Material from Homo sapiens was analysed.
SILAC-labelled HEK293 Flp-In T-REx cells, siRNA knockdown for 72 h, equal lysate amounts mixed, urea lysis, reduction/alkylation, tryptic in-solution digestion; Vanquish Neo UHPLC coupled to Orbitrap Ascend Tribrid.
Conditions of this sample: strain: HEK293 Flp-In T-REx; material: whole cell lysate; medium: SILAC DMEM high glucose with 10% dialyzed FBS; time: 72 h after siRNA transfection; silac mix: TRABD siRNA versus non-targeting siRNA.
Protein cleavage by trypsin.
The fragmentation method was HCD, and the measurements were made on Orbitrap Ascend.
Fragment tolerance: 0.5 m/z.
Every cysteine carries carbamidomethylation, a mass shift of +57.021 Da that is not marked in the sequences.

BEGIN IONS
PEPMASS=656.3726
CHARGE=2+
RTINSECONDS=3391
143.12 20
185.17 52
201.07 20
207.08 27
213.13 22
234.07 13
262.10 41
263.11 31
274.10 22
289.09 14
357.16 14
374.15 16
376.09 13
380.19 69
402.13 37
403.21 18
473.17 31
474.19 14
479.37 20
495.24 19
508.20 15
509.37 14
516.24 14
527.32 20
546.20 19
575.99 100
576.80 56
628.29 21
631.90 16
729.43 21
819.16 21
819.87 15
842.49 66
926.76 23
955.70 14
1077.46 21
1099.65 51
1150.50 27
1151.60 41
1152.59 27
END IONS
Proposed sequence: VLSGISFEVPAGK(+8)
ID confidence: moderate, 80%
Measured neutral mass: 1310.731 Da
Peak labels: 185.17 = a2, 213.13 = b2, 357.16 = b4, 380.19 = y4, 479.37 = y5, 842.49 = y8, 955.70 = y9, 1099.65 = y11